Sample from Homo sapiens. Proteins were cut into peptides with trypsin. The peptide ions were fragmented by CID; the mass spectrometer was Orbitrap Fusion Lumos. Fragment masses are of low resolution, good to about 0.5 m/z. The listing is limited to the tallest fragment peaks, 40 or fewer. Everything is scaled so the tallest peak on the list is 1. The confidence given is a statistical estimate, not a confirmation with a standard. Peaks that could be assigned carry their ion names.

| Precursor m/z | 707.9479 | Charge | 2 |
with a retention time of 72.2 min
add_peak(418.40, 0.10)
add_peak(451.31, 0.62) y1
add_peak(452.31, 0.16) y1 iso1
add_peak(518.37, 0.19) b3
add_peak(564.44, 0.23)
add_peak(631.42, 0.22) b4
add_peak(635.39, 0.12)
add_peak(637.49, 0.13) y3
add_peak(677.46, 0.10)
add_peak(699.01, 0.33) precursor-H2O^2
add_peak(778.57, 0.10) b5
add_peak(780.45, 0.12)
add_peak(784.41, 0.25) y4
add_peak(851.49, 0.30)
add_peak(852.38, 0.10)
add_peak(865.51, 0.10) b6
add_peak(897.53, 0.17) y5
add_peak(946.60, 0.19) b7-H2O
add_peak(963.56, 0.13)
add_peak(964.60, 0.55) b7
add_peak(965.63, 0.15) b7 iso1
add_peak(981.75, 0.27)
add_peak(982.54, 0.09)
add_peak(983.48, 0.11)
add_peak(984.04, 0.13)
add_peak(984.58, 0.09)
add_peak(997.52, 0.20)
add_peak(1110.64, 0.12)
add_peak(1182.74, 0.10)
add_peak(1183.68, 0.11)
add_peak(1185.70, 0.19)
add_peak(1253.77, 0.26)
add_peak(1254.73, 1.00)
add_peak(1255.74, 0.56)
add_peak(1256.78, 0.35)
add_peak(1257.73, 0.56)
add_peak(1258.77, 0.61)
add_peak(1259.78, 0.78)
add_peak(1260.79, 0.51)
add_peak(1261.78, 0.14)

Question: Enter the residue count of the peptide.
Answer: Residues: 8.

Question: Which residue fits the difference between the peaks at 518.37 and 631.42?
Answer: Subtraction gives 113.05, which matches the residue mass of leucine or isoleucine (L/I) (113.08).

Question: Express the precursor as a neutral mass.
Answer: 1413.881 Da; that is (m/z − 1.00728) times 2.

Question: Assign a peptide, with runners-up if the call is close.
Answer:
* [TMTpro]-GGVIFSVK[TMTpro] 99%

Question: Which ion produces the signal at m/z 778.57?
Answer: You are looking at b5 at m/z 778.57, which corresponds to the first 5 residues (GGVIF), charge 1+.

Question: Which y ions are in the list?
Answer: y1, y3, y4 and y5.

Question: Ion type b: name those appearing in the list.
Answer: b3, b4, b5, b6 and b7.